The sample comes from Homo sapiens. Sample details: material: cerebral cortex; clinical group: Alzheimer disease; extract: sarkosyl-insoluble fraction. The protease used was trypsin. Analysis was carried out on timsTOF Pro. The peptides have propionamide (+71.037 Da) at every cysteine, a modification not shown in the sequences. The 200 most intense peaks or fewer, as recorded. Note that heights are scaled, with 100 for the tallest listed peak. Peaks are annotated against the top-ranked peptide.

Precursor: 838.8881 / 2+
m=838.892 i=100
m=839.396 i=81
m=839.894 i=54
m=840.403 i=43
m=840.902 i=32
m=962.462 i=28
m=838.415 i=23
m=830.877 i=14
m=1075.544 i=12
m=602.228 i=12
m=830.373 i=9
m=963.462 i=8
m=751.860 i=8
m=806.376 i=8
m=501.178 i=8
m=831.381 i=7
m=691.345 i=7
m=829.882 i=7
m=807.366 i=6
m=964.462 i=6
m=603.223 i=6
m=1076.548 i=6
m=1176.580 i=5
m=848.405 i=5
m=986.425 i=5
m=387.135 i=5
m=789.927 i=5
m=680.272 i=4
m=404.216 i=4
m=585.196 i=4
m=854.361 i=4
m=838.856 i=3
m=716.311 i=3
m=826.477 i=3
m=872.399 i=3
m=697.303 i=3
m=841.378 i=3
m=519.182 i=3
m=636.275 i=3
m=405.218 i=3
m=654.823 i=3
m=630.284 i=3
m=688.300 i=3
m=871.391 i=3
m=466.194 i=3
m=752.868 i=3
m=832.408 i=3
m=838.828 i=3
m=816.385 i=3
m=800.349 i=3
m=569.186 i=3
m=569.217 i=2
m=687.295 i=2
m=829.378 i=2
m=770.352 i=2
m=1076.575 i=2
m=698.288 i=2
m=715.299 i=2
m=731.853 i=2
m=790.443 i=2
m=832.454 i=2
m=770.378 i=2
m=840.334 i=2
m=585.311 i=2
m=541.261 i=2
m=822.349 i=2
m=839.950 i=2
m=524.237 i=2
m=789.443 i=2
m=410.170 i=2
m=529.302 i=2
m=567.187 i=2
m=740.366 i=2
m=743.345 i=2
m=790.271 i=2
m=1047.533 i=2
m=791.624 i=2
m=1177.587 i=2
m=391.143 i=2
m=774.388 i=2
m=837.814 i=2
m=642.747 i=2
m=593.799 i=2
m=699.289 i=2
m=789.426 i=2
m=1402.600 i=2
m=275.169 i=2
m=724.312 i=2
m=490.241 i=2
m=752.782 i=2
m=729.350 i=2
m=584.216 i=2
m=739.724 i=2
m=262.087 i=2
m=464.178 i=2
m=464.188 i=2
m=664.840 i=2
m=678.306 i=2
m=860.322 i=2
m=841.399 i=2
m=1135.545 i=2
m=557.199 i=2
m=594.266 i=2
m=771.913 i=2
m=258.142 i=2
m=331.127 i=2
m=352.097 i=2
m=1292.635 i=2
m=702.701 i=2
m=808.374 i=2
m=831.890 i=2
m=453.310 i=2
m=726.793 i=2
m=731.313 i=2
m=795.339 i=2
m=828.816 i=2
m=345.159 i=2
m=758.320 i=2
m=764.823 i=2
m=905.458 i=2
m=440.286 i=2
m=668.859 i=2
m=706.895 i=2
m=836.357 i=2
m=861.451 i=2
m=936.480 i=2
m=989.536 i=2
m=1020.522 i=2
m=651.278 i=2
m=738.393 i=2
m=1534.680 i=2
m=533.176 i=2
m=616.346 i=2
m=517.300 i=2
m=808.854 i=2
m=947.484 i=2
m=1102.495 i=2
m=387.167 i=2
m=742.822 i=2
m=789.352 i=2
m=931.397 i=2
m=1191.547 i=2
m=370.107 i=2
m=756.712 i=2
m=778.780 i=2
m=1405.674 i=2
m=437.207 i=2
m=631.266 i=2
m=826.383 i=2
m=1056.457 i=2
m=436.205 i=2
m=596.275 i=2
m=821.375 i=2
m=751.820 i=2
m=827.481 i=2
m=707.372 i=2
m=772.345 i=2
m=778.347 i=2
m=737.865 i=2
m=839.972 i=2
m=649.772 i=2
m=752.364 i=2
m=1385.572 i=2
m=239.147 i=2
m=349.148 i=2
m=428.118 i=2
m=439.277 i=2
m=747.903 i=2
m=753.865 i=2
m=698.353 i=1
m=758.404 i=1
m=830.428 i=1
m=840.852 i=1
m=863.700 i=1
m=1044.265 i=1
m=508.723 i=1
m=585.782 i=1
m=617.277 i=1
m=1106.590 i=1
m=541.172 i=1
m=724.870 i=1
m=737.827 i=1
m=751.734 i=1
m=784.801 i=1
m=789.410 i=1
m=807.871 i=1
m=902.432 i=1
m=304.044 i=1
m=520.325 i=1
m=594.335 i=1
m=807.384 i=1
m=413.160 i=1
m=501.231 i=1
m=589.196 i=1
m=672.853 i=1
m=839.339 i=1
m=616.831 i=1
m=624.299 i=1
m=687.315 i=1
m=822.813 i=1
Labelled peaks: 275.17: y2 +QK, 404.22: y3 +E, 517.30: y4 +I, 691.35: y5 +C, 806.38: y6 +D, 905.46: y7 +V, 962.46: y8 +G, 1075.54: y9 +L, 1176.58: y10 +T, 1405.67: y12 +DN, 751.86: y13^2 +P, 387.14: b3 +CPD, 501.18: b4 +N, 602.23: b5 +T, 715.30: b6 +L, 772.35: b7 +G, 871.39: b8 +V, 986.43: b9 +D, 1402.60: b12 +CIE, 258.14: y2-NH3, 789.35: y6-NH3, 743.35: y13-NH3^2, 584.22: b5-H2O, 585.20: b5-NH3, 697.30: b6-H2O, 698.29: b6-NH3, 854.36: b8-NH3, 1385.57: b12-NH3, 687.32: a6, 829.88: precursor-H2O^2, 830.37: precursor-NH3^2, 331.13: internal DNT, 541.26: internal PDNTL, 699.29: b6-NH3+i, 752.36: y13^2+i, 807.38: y6+i, 830.88: precursor-NH3^2+i, 831.38: precursor-NH3^2+2i, 831.89: precursor-NH3^2+3i, 963.46: y8+i, 964.46: y8+2i, 1076.55: y9+i, 1177.59: y10+i
What it could be: {"CPDNTLGVDCIEQK": 0.99}
Calculated monoisotopic mass: 1675.7546 Da; Backbone bonds with an ion: 12 of 13; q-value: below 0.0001